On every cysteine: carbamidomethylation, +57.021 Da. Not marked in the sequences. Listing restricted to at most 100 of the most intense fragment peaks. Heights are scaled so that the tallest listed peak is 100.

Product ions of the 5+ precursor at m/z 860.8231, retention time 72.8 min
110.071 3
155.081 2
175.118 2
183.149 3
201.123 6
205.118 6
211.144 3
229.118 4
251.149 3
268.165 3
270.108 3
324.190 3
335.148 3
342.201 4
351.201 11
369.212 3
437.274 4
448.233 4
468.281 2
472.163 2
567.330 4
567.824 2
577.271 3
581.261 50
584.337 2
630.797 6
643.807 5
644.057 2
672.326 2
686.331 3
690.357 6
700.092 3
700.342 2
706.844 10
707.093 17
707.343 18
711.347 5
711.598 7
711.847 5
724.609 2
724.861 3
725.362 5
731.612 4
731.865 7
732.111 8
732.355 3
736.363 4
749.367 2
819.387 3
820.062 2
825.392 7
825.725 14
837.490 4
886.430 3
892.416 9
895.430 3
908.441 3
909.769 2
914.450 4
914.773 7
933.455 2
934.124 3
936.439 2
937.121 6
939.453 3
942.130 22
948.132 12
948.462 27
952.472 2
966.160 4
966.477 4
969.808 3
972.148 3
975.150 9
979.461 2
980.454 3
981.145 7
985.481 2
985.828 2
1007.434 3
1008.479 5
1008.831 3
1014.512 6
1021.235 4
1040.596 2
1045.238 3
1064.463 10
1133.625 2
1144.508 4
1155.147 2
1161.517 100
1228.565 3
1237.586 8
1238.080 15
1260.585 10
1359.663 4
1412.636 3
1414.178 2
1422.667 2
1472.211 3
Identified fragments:
175.118 → y_1+ +R
335.148 → y_2+ +C
448.233 → y_3+ +L
577.271 → y_4+ +E
690.357 → y_5+ +L
892.416 → y_7+ +SD
1007.434 → y_8+ +D
1064.463 → y_9+ +G
1161.517 → y_10+ +P
581.261 → y_10++
1260.585 → y_11+ +V
630.797 → y_11++
1359.663 → y_12+ +V
980.454 → b_16++
1237.586 → b_21++
825.392 → b_21+++
895.430 → b_23+++ +PL
914.450 → b_24+++ +G
948.132 → b_25+++ +T
981.145 → b_26+++ +V
1144.508 → y_10-NH3+
1228.565 → b_21-H2O++
155.081 → internal PG
183.149 → internal PL-CO
201.123 → internal TV
211.144 → internal PL
229.118 → internal DL
251.149 → internal LH
268.165 → internal PLG
270.108 → internal PGD
369.212 → internal PLGT
468.281 → internal PLGTV
472.163 → internal PGDSD
110.071 → immonium H
825.725 → b_21+++ isotope
948.462 → b_25+++ isotope
1238.080 → b_21++ isotope
What it could be:
1. VSMHDYEALHYDKEQLKEASVPLGTVVVPGDSDLELCR | 90%
Mods: only the fixed ones; Chemical formula: C187H295N49O63S2; Monoisotopic mass: 4299.0828 Da; Precursor error: -0.8 ppm; Matched intensity: 55%; Cleavages seen: 16 of 37; Precursor neutral mass: 4299.079 Da; Order not shown by the fragments: V1-L16, K17-V21, P22-L23, S32-D33

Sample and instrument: The origin of the sample is Homo sapiens. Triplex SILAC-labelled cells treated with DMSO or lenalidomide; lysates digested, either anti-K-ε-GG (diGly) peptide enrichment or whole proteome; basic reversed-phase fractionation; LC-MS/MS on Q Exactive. Sample details: extract: whole proteome; method: triplex SILAC (light/medium/heavy), basic reversed-phase fractionation, Q Exactive; silac mix: light lenalidomide 1 uM, medium lenalidomide 10 uM, heavy DMSO; fraction: 07. The sample was digested using trypsin. Dissociation method: HCD.